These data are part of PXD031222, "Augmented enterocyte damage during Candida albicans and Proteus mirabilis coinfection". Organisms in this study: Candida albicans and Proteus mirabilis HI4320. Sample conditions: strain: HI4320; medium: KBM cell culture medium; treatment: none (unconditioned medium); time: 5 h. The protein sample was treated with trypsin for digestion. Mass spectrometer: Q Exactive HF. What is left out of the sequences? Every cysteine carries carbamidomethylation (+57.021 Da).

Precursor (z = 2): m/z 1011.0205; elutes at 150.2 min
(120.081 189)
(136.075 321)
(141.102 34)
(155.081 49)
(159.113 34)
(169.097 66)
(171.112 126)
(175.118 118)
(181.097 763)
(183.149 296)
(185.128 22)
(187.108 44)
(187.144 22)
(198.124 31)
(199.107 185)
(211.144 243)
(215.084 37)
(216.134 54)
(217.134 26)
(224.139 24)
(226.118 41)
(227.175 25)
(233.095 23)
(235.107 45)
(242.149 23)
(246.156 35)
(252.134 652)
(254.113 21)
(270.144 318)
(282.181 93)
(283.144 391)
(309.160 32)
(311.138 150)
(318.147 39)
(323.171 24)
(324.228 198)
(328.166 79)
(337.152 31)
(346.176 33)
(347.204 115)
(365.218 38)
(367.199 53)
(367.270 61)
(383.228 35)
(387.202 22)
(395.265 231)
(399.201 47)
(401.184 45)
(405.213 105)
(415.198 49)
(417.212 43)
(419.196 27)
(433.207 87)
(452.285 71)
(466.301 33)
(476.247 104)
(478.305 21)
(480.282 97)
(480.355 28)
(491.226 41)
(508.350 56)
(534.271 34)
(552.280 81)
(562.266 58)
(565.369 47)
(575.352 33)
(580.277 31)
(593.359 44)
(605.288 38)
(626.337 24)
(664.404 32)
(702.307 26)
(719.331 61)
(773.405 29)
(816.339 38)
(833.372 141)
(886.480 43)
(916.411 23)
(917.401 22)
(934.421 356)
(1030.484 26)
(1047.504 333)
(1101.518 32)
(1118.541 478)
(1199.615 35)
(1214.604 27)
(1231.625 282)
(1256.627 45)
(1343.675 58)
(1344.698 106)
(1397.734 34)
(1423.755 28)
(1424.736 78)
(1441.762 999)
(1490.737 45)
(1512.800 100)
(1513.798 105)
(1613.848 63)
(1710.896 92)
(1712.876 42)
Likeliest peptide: YFPTAPILALTNNEETAR
Probability: 99%
Also possible: none in contention
Modified residues: none | Molecular formula: C91H141N23O29 | Calculated mass: 2020.0266 Da | Mass error: -0.1 ppm | Intensity explained: 83% | Backbone bonds with an ion: 16 of 17 | Protein: Pyruvate kinase (pykF, B4EWN5) | Protein positions: 390-407 | Order taken from the database: Y1-F2
Ion assignments: y1 at 175.118 | y2 at 246.156 | y3 at 347.204 | y4 at 476.247 | y5 at 605.288 | y6 at 719.331 | y7 at 833.372 | y8 at 934.421 | y9 at 1047.504 | y10 at 1118.541 | y11 at 1231.625 | y12 at 1344.698 | y13 at 1441.762 | y14 at 1512.800 | y15 at 1613.848 | y16 at 1710.896 | b2 at 311.138 | b5 at 580.277 | y6-NH3 at 702.307 | y7-NH3 at 816.339 | y8-H2O at 916.411 | y8-NH3 at 917.401 | y9-NH3 at 1030.484 | y10-NH3 at 1101.518 | y11-NH3 at 1214.604 | y13-H2O at 1423.755 | y13-NH3 at 1424.736 | b4-H2O at 491.226 | b5-H2O at 562.266 | a2 at 283.144 | a5 at 552.280 | internal-AP-CO at 141.102 | internal-AP at 169.097 | internal-PT-CO at 171.112 | internal-PT-H2O at 181.097 | internal-PI-CO at 183.149 | internal-LA at 185.128 | internal-PT at 199.107 | internal-PI at 211.144 | internal-IL at 227.175 | internal-PTA-H2O at 252.134 | internal-PTA at 270.144 | internal-API at 282.181 | internal-PIL at 324.228 | internal-FPT-H2O at 328.166 | internal-FPT at 346.176 | internal-PTAP at 367.199 | internal-TAPI at 383.228 | internal-APIL at 395.265 | internal-FPTA at 417.212 | internal-PTAPI at 480.282 | internal-PILAL at 508.350 | imm F at 120.081 | imm Y at 136.075 | y14 isotope at 1513.798